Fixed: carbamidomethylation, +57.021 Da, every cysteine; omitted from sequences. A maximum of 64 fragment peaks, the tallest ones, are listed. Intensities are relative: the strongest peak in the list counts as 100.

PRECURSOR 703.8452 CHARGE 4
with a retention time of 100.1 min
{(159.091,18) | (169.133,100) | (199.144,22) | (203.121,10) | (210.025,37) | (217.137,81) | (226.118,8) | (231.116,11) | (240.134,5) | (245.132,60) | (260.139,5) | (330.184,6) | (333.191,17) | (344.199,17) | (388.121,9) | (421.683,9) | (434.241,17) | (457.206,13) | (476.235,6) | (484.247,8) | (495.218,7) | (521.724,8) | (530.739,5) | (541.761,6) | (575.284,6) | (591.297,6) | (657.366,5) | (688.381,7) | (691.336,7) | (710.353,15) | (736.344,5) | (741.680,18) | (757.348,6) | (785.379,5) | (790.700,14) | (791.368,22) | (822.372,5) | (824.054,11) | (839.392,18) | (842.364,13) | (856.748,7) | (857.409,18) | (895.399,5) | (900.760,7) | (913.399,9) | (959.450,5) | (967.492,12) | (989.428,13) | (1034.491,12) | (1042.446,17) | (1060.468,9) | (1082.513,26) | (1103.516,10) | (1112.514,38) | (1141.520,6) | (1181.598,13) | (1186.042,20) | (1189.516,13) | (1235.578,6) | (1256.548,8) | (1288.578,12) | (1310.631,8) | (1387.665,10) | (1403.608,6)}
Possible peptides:
1) LMVVFPTRDGGEEAEVDKEFETWK	near certain
Mods: none
Mass error: +3.2 ppm
Protein: Cystein proteinase inhibitor protein salarin (salarin, Q70SU8)
Precursor neutral mass: 2811.352 Da
Order not shown by the fragments: L1-M2, P6-E13, F20-E21, W23-K24
Matched peaks: 159.091 is immonium W, 199.144 is internal VV, 203.121 is internal MV-CO, 217.137 is a2, 231.116 is internal MV, 245.132 is b2, 330.184 is internal MVV, 333.191 is y2, 344.199 is b3, 434.241 is y3, 484.247 is y7^2+, 541.761 is y8^2+, 591.297 is y9^2+, 691.336 is y11^2+, 710.353 is y5, 741.680 is y19^3+, 790.700 is y20^3+, 822.372 is y6-NH3, 839.392 is y6, 856.748 is y22^3+, 857.409 is b16-NH3^2+, 967.492 is y7, 1082.513 is y8, 1103.516 is y19-NH3^2+, 1181.598 is y9, 1310.631 is y10

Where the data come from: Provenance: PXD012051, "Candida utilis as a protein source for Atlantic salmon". Sample from Salmo salar. Experimental condition: material: blood plasma. Protease: trypsin. Which instrument? Q Exactive.